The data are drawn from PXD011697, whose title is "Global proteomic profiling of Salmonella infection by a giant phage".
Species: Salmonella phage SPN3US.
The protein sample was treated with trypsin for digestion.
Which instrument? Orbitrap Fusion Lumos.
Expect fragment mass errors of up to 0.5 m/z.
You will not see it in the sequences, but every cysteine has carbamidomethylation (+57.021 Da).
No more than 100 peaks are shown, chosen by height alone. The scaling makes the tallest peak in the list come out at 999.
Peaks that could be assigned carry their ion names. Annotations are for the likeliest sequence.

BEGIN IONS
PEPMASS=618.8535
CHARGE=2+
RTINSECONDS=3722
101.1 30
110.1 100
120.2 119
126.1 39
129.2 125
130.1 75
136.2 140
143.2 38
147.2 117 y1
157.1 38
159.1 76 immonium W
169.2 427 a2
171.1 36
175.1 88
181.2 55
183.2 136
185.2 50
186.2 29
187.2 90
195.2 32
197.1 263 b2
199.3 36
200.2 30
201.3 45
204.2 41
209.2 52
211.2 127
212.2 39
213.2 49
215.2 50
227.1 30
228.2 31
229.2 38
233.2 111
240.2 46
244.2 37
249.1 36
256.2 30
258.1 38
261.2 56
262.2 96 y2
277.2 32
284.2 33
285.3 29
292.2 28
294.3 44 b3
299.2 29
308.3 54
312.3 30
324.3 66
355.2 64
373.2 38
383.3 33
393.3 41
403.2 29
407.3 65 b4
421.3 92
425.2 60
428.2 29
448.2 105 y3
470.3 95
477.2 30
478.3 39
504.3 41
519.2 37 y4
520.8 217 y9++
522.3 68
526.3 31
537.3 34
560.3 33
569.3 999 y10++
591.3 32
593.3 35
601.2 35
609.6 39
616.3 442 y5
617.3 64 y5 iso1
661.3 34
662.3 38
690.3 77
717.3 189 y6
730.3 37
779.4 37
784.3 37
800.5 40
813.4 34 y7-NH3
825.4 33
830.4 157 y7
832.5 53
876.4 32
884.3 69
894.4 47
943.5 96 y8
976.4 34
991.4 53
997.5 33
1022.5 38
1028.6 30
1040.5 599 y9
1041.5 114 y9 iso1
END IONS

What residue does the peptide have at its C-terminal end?
K (lysine).

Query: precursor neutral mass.
The neutral mass is 1235.692 Da, from (m/z − 1.00728) × 2.

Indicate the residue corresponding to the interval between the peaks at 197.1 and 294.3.
A gap of 97.2 fits proline (P), residue mass 97.1.

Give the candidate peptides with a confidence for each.
VPPLLTPAWDK - 99%

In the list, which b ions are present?
b2, b3 and b4.

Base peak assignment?
Ion y10++ is the peak at m/z 569.3: the last 10 residues (PPLLTPAWDK), charge 2+.

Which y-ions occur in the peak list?
y1, y2, y3, y4, y5, y6, y7, y8, y9 and y10.

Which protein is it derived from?
Uncharacterized protein (SPN3US_0119, G5DEL2), residues 166 to 176.